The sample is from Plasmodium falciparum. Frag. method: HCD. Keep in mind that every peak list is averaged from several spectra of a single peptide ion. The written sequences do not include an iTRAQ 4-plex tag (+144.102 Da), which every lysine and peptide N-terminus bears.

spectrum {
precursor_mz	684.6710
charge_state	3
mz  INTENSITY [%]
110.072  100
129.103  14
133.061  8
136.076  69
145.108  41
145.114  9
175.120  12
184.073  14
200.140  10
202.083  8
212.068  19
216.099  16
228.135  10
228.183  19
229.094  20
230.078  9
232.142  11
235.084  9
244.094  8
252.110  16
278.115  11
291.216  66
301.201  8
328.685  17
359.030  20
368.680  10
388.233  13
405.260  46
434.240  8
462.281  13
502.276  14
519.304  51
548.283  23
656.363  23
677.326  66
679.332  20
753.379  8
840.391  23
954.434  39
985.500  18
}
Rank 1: STTNEYNINTNHNNK
Certainty: 0.99
Modifications: only the fixed ones | Chemical formula: C79[13C]6H134N26[15N]2O31 | Calculated monoisotopic mass: 2050.9912 Da | Share of listed intensity explained: 79% | Bond coverage: 11 of 14
Peak labels:
| m/z | ion |
|---|---|
| 110.072 | imm(H) |
| 136.076 | imm(Y) |
| 677.326 | b5 |
| 291.216 | y1 |
| 519.304 | y3 |
| 405.260 | y2 |
| 145.108 | cleaved tag |
| 954.434 | b7 |
| 840.391 | b6 |
| 548.283 | b4 |
| 656.363 | y4 |
| 229.094 | int. NN |
| 985.500 | y7 |
| 328.685 | y4 2+ |
| 252.110 | int. NH |
| 216.099 | int. TN |
| 502.276 | y3-NH3 |
| 388.233 | y2-NH3 |
| 278.115 | int. YN |
| 232.142 | b1 |
| 200.140 | int. NI-CO |
| 228.135 | int. NI |
| 244.094 | int. NE |
| 434.240 | b3 |
| 753.379 | y5-NH3 |